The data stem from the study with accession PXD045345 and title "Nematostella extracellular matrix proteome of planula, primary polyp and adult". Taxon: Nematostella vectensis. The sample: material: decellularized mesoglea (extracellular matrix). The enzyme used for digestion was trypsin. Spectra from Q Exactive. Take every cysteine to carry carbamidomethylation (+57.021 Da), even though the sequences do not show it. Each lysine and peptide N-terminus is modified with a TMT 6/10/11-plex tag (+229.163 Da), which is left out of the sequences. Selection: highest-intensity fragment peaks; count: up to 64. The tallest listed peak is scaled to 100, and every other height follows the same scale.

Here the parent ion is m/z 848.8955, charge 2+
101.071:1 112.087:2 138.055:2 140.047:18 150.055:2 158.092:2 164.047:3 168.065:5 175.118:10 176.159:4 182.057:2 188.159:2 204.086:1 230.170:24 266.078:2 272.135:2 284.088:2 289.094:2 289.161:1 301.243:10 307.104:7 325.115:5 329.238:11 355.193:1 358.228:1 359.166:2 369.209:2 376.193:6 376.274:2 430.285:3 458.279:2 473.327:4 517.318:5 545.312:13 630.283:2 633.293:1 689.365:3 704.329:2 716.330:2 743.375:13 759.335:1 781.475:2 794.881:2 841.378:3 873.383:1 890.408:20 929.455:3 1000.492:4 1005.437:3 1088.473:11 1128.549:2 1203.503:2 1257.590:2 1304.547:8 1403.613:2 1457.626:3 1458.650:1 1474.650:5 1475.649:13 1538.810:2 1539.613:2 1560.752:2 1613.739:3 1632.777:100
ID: VTDM(ox)DWAQESNR [confident]
Formula: C67[13C]4H110N19[15N]O26S
Calculated monoisotopic mass: 1695.7725 Da
Cleavages seen: 10 of 11
Taxon: Nematostella vectensis
Measured neutral mass: 1695.776 Da
Ions assigned: cleaved tag (230.170) | y7 (890.408) | b3 (545.312) | b5-64 (743.375) | b1 (329.238) | y9-64 (1088.473) | a1 (301.243) | y1 (175.118) | y11-64 (1304.547) | y3 (376.193) | a3 (517.318) | b7-64 (1000.492) | b6-64 (929.455) | b2 (430.285) | y8 (1005.437) | y6 (704.329) | y10-64 (1203.503) | b8-64 (1128.549) | y3-17 (359.166) | y1-17 (158.092) | b9-64 (1257.590) | y2-17 (272.135) | R-17 immonium (112.087) | y7-17 (873.383) | y2 (289.161) | Q immonium (101.071) | y5 (633.293)